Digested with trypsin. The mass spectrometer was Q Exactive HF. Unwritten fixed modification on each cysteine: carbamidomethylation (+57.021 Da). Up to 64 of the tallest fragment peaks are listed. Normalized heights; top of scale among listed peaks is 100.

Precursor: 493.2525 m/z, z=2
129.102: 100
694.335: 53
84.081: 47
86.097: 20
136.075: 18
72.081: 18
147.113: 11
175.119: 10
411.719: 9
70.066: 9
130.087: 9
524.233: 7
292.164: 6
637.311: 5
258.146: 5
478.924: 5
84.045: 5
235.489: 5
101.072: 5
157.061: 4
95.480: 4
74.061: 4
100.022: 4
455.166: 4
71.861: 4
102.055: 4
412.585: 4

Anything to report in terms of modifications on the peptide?
Negative.

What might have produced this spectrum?
YKGLMSMR, secure, 99%

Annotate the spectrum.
{"y(1) +R": 175.119, "y(4) +MSM": 524.233, "y(5) +L": 637.311, "y(6) +G": 694.335, "y(7)(2+) +K": 411.719, "b(2) +YK": 292.164, "immonium K-17": 84.081, "immonium L/I": 86.097, "immonium Y": 136.075}

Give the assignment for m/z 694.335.
For m/z 694.335, the assignment is y(6): the last 6 residues (GLMSMR), charge 1+.

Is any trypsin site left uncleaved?
missed=1; after K2.

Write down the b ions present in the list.
b2.

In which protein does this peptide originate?
Peptidoglycan glycosyltransferase (Penicillin-binding proteins 1A and 1B) (BATR1942_09020, A0ABN3ZBA4), residues 437 to 444.